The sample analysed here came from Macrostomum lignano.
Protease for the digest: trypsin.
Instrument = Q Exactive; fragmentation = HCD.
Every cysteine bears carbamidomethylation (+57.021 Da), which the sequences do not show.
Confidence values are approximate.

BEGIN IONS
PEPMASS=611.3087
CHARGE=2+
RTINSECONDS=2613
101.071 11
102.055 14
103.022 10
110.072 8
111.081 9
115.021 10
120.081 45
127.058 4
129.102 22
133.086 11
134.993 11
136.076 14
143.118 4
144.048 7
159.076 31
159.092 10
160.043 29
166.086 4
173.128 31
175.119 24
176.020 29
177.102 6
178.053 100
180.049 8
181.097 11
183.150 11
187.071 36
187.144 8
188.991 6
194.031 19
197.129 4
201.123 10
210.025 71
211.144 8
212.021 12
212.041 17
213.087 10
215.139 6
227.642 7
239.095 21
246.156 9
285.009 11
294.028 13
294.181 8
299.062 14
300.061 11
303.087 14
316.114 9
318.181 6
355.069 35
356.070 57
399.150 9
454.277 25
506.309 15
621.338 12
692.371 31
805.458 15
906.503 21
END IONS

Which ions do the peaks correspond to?
y1	175.119
y2	246.156
y4	506.309
y5	621.338
y6	692.371
y7	805.458
y8	906.503
b2	187.071
b3	316.114
b4-H2O	399.150
a2	159.076
Imm-E	102.055
Imm-F	120.081

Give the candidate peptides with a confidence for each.
- DAETLADFLAR, probability 99%

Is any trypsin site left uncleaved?
Zero.

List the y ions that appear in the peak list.
y1, y2, y4, y5, y6, y7 and y8.

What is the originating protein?
Ig-like domain-containing protein (A0A1I8I158), residues 592 to 602 (shared; other genes: 3).

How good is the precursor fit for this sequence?
Referenced to the computed m/z of 611.3091, the error is -0.7 ppm.